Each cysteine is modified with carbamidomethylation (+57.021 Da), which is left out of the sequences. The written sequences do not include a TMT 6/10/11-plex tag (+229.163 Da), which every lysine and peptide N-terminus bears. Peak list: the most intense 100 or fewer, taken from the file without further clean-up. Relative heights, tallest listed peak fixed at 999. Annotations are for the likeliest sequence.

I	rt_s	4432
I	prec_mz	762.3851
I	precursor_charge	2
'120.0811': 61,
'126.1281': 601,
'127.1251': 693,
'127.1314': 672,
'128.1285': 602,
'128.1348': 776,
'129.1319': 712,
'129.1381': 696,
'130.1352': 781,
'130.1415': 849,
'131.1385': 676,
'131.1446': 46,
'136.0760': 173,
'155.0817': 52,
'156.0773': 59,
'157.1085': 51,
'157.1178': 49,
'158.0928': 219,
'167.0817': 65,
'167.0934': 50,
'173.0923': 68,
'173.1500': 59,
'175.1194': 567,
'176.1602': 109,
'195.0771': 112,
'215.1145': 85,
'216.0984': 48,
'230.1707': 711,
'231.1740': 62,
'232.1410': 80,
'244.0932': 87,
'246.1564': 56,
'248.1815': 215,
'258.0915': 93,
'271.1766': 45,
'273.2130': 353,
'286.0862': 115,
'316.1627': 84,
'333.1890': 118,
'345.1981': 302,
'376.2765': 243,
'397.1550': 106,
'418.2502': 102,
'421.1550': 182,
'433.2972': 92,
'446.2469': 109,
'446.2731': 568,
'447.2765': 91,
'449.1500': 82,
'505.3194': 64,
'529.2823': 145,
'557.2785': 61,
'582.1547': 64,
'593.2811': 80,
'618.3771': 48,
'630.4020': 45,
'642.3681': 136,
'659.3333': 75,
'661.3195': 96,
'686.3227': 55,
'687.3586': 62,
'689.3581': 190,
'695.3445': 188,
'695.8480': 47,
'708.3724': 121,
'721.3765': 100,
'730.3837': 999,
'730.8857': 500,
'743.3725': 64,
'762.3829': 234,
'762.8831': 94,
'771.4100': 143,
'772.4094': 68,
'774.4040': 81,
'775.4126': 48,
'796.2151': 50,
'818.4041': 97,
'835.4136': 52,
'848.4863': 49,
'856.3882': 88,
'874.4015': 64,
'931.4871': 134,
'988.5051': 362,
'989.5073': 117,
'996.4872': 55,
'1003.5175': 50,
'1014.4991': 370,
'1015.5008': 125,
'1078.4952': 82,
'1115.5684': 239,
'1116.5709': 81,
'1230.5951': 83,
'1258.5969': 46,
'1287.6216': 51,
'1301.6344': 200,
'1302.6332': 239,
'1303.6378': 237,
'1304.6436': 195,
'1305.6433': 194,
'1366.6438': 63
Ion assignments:
mz,ion
175.1194,y1 +R
232.1410,y2 +G
333.1890,y3 +T
446.2731,y4 +I
689.3581,y6 +QD
818.4041,y7 +E
931.4871,y8 +L
345.1981,b1 +D
446.2469,b2 +T
593.2811,b3 +M[Oxidation]
835.4136,b5 +LE
1078.4952,b7 +QD
157.1085,y1-H2O
158.0928,y1-NH3
215.1145,y2-NH3
316.1627,y3-NH3
1115.5684,y10-CH4SO
529.2823,b3-CH4SO
642.3681,b4-CH4SO
771.4100,b5-CH4SO
1014.4991,b7-CH4SO
418.2502,a2
730.3837,prec-CH4SO 2+
762.3829,prec 2+
230.1707,cleaved tag
126.1281,reporter ion
127.1251,reporter ion
127.1314,reporter ion
128.1285,reporter ion
128.1348,reporter ion
129.1319,reporter ion
129.1381,reporter ion
130.1352,reporter ion
130.1415,reporter ion
131.1385,reporter ion
131.1446,reporter ion
231.1740,cleaved tag iso1
447.2765,y4 iso1
730.8857,prec-CH4SO 2+ iso1
762.8831,prec 2+ iso1
772.4094,b5-CH4SO iso1
1015.5008,b7-CH4SO iso1
1116.5709,y10-CH4SO iso1
Likeliest peptide: DTM[Oxidation]LEQDITGR
Probability: 0.99
Next best: n/a
Chemical formula: C59[13C]4H107N16[15N]O24S
Calculated mass: 1522.7500 Da
Error: +3.7 ppm
Backbone bonds with an ion: 9 of 10
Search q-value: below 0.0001
Measured neutral mass: 1522.756 Da

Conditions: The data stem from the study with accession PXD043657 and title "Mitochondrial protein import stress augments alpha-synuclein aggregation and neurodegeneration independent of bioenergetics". Sample source (organism): Mus musculus. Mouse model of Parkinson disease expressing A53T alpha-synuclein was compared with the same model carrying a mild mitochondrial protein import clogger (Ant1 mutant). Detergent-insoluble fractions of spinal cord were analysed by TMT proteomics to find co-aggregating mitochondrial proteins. Sample conditions: material: spinal cord, Triton X-100 insoluble fraction; extract: 0.5% Triton X-100 insoluble fraction. The sample was digested using trypsin. The data come from Orbitrap Fusion Lumos.